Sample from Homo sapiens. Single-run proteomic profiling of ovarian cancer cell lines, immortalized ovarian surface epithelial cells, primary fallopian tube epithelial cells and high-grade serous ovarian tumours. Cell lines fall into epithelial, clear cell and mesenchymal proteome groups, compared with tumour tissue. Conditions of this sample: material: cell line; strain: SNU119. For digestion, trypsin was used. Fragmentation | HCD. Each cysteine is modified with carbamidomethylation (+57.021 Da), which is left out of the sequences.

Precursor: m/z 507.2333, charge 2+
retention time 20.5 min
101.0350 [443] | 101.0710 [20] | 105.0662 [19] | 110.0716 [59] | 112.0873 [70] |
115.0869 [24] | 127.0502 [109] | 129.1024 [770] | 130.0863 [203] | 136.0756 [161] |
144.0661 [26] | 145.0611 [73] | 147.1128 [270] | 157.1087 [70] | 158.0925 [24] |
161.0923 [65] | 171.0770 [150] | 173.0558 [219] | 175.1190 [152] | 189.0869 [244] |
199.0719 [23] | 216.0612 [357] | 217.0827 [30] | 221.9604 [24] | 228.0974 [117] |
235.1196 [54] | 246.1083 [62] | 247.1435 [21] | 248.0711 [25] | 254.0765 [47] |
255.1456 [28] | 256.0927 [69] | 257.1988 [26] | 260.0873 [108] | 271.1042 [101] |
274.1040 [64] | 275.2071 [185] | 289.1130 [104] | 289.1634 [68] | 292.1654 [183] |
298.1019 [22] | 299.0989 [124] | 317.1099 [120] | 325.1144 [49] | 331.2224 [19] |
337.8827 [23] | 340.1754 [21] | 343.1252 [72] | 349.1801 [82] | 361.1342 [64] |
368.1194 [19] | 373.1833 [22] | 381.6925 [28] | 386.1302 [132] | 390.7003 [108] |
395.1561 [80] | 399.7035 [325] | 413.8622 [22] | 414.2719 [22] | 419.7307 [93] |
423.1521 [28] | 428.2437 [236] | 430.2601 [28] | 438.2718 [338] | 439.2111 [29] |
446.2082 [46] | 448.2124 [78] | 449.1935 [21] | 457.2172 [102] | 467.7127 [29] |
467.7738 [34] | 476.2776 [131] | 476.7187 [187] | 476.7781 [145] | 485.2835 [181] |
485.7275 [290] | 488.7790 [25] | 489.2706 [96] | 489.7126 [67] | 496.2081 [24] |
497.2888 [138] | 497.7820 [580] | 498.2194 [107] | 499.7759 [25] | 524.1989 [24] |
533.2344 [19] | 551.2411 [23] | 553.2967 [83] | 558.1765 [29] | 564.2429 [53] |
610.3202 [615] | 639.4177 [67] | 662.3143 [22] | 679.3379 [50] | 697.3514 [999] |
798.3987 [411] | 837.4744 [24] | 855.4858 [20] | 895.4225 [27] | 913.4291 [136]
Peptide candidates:
1. (carb)-GDTSGDYKK, 99%
Mods: carbamylation on the N-terminus
Elemental formula: C41H64N12O18
Theoretical neutral mass: 1012.4462 Da
Precursor mass error: +5.8 ppm
Protein match: Annexin A5 (ANXA5, P08758)
Neutral mass: 1012.452 Da
Order not fixed by the main ion series: none
Interpreted peaks:
147.1128 → y1
275.2071 → y2
438.2718 → y3
553.2967 → y4
610.3202 → y5
697.3514 → y6
349.1801 → y6^2
798.3987 → y7
399.7035 → y7^2
913.4291 → y8
457.2172 → y8^2
101.0350 → b1
216.0612 → b2
317.1099 → b3
129.1024 → y1-18
130.0863 → y1-17
257.1988 → y2-18
679.3379 → y6-18
340.1754 → y6-18^2
390.7003 → y7-18^2
895.4225 → y8-18
448.2124 → y8-18^2
299.0989 → b3-18
386.1302 → b4-18
558.1765 → b6-18
289.1130 → a3
127.0502 → internal SG-18
145.0611 → internal SG
161.0923 → internal TS-28
171.0770 → internal TS-18
173.0558 → internal GD
189.0869 → internal TS
199.0719 → internal DT-18
217.0827 → internal DT
228.0974 → internal TSG-18
246.1083 → internal TSG
260.0873 → internal SGD
292.1654 → internal YK
361.1342 → internal DTSG
423.1521 → internal SGDY
136.0756 → immonium Y